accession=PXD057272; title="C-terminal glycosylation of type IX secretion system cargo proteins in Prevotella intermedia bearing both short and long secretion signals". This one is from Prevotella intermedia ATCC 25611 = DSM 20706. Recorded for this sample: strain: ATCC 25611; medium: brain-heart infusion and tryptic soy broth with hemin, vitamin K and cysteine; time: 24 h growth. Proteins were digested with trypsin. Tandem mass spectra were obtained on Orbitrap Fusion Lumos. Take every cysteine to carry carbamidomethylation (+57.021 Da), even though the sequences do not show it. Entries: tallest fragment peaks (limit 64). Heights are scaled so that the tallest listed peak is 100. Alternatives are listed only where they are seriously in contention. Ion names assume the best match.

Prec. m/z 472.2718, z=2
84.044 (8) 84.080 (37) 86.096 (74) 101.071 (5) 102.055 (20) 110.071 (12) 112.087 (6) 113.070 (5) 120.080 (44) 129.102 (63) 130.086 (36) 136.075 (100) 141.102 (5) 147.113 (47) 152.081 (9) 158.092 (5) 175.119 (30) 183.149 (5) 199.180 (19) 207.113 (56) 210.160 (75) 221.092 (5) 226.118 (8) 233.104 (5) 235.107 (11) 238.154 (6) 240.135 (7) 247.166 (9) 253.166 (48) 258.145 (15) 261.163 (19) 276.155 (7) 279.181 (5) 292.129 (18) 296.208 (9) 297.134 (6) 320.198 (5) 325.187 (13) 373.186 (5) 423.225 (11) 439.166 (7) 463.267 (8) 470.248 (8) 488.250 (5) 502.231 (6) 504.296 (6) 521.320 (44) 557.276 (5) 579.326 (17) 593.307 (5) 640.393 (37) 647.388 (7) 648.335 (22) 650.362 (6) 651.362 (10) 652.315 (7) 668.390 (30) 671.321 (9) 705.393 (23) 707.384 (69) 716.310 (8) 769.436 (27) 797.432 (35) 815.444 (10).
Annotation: imm. E-H2O = 84.044, imm. K-NH3 = 84.080, imm. L/I = 86.096, imm. Q = 101.071, imm. E = 102.055, imm. R-NH3 = 112.087, imm. F = 120.080, y1-H2O = 129.102, y1-NH3 = 130.086, y1 = 147.113, y2-H2O = 258.145, b4^2 = 261.163, y2 = 276.155, b2-NH3 = 279.181, b2 = 296.208, PQF internal = 373.186, y3 = 423.225, precursor-H2O^2 = 463.267, PQFE internal = 502.231, b4-NH3 = 504.296, b4 = 521.320, a5 = 640.393, y5 = 648.335, b5-NH3 = 651.362, b5 = 668.390, a6 = 769.436, b6 = 797.432
Peptide matches:
- [Delta:H(2)C(2)]-LRPQFEK 85%
Modifications: an acetaldehyde adduct on the N-terminus
Calculated mass: 942.5287 Da
Precursor mass error: +0.4 ppm
Explained intensity: 49%
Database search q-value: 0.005
Protein match: Na(+)-translocating NADH-quinone reductase subunit B (nqrB, A0A2M8TRG6)
Protein's organism: Prevotella intermedia
Neutral mass: 942.529 Da